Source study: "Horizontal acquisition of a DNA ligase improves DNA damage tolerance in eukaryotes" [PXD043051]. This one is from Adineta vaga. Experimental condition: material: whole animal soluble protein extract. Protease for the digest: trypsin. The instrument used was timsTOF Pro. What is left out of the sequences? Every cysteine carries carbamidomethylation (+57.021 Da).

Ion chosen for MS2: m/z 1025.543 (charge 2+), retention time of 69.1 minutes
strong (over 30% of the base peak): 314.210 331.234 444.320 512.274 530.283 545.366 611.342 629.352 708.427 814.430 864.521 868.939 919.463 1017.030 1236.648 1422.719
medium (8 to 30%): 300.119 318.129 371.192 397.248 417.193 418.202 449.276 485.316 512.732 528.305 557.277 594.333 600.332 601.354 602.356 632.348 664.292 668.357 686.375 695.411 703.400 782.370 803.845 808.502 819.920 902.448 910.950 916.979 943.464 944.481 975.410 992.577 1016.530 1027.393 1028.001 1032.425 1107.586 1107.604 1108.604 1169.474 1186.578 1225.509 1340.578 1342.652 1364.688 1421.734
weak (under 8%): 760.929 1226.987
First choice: LVTTDVGQEDQGVYTLIAK [0.99]
Modified residues: none | Formula: C90H148N22O32 | Share of listed intensity explained: 70% | Cleavages seen: 13 of 18 | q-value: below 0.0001 | Neutral mass: 2049.071 Da | Order not fixed by the main ion series: L1-V2, T4-D5, G12-V13, I17-K19
Explained peaks: b6 (629.352) | b5 (530.283) | y6 (708.427) | p-17(2+) (1017.030) | y17(2+) (919.463) | b5-18 (512.274) | y16(2+) (868.939) | y5 (545.366) | b8 (814.430) | b6-18 (611.342) | y4 (444.320) | y11 (1236.648) | y3 (331.234) | b3 (314.210) | y8 (864.521) | int TTD-18 (300.119) | p-18(2+) (1016.530) | b9 (943.464) | b4-18 (397.248) | y10 (1107.604) | b7-18 (668.357) | y17-17(2+) (910.950) | int TTD (318.129) | a6 (601.354) | b13 (1342.652) | b7 (686.375) | y13 (1421.734) | y9 (992.577)